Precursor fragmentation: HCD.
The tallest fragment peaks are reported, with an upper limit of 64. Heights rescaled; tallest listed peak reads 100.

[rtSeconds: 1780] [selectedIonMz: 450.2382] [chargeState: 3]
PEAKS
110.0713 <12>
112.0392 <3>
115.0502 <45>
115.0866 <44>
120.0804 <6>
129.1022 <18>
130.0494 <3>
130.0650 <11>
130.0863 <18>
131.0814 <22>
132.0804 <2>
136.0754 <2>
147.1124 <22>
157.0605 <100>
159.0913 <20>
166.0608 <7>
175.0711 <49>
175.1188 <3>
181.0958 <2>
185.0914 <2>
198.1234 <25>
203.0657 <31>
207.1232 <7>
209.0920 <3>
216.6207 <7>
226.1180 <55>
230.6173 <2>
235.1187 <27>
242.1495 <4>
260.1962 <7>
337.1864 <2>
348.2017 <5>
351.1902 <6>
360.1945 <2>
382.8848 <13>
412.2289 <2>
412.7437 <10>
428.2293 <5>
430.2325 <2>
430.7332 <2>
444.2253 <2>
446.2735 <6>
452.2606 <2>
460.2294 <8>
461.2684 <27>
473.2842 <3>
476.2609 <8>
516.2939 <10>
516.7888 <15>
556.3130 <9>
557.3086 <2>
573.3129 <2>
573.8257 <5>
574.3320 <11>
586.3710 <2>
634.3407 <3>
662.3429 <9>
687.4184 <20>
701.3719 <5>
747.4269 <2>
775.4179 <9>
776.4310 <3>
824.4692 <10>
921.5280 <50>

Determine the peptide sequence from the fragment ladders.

Neutral precursor mass: 1347.693 Da, from m/z 450.2382 at charge 3+.

y series, C-terminal residue first, counted from water plus a proton (19.018):
y1 147.1124: +128.0946 = K
y2 260.1962: +113.0838 = L/I
y3 446.2735: +186.0773 = W
y4 574.3320: +128.0585 = Q
y5 687.4184: +113.0864 = L/I
y6 824.4692: +137.0508 = H
y7 921.5280: +97.0588 = P
Spacing between the final y ion and MH+: 427.17 = a stretch of undetermined residues

Sequence with mass gaps: [427.17]PHLQWLK. Each L may be isoleucine.

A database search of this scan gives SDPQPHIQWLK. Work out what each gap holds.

SDPQ weighs 427.170, for the gap of 427.17.
Peptide mass: 1347.694 Da (calculated).

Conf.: 99%
Assignments:
| m/z | ion |
|---|---|
| 110.0713 | Imm-H |
| 129.1022 | y1-H2O+ |
| 130.0863 | y1-NH3+ |
| 147.1124 | y1+ |
| 159.0913 | Imm-W |
| 175.0711 | a2+ |
| 203.0657 | b2+ |
| 260.1962 | y2+ |
| 348.2017 | internal-PHI |
| 382.8848 | y9+++ |
| 412.7437 | y6++ |
| 428.2293 | internal-IQW |
| 446.2735 | y3+ |
| 460.2294 | internal-PQPH |
| 461.2684 | y7++ |
| 476.2609 | internal-QPHI |
| 516.7888 | y8-NH3++ |
| 557.3086 | y4-NH3+ |
| 573.3129 | internal-PQPHI |
| 573.8257 | y9++ |
| 574.3320 | y4+ |
| 662.3429 | internal-PHIQW |
| 687.4184 | y5+ |
| 701.3719 | internal-PQPHIQ |
| 775.4179 | internal-PHIQWL |
| 824.4692 | y6+ |
| 921.5280 | y7+ |